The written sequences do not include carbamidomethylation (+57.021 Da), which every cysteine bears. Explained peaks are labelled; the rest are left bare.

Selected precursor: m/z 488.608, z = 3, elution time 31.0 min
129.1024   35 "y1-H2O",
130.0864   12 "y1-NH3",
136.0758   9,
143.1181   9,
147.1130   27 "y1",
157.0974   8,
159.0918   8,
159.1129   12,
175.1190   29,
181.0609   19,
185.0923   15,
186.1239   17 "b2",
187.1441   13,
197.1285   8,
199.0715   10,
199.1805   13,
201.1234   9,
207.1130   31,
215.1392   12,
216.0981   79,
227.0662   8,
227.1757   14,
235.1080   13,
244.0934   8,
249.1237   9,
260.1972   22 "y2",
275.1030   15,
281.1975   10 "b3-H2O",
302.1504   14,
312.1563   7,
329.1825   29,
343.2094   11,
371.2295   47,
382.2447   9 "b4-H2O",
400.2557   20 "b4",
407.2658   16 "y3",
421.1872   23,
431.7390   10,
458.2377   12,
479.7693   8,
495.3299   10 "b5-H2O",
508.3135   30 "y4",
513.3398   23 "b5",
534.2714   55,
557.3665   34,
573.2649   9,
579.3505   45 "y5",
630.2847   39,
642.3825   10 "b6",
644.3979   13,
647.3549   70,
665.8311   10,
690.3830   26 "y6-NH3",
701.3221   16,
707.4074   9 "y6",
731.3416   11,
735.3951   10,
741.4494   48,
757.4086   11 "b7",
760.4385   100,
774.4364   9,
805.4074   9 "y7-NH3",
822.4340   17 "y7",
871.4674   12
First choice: GKLTLEDQATFIK
Conf.: near certain
Calculated mass: 1462.8031 Da; Bonds covered: 10 of 12; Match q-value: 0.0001; Species: Homo sapiens; Observed mass: 1462.802 Da; Order not shown by the fragments: G1-K2, L3-T4

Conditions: The sample under study is from Homo sapiens. Flag immunoprecipitation-mass spectrometry was used to find proteins that interact with CDK4, seeking deubiquitinases that control CDK4 stability. HEK-293T cells were transfected with Flag-tagged CDK4 or an empty Flag vector and the anti-Flag pull-downs were compared. Proteins were subjected to digestion with trypsin. Measured on Orbitrap Fusion Lumos (HCD).